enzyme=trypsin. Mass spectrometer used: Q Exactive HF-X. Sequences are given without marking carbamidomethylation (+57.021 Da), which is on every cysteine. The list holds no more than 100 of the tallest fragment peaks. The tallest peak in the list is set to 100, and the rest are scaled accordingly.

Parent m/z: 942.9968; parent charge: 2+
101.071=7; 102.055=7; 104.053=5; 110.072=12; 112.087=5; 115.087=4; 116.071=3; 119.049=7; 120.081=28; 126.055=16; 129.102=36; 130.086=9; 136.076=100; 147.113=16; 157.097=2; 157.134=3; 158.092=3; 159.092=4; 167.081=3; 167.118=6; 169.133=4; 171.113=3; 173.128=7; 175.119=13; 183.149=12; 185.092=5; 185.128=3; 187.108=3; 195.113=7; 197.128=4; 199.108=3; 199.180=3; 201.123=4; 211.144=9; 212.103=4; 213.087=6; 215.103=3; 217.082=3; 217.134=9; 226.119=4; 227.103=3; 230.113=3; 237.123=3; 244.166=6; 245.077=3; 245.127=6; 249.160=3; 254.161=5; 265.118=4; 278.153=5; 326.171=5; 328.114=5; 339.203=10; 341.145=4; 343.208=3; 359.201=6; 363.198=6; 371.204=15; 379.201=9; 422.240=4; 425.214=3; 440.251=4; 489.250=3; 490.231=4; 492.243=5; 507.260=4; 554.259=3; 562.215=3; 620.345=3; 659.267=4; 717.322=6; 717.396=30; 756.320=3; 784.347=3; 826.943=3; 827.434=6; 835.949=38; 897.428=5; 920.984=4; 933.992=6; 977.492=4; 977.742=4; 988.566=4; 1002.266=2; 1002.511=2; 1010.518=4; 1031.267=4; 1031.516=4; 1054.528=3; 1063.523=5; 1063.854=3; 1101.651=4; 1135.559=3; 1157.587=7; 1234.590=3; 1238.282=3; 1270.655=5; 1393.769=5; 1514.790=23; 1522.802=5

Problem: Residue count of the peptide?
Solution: The peptide is 15 residues long.

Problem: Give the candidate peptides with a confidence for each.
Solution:
  VDRPFLFIIYEETSR, probability 0.99

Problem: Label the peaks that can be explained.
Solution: {"102.055": "Imm-E", "112.087": "Imm-R-NH3", "120.081": "Imm-F", "136.076": "Imm-Y", "158.092": "y1-NH3", "175.119": "y1", "187.108": "a2", "215.103": "b2", "245.127": "y2-NH3", "254.161": "internal RP", "343.208": "a3", "363.198": "y3", "371.204": "b3", "492.243": "y4", "784.347": "y6", "826.943": "y13-H2O++", "827.434": "y13-NH3++", "835.949": "y13++", "897.428": "y7", "933.992": "precursor-H2O++", "988.566": "b8", "1010.518": "y8", "1101.651": "b9", "1157.587": "y9", "1270.655": "y10", "1393.769": "b11", "1514.790": "y12", "1522.802": "b12"}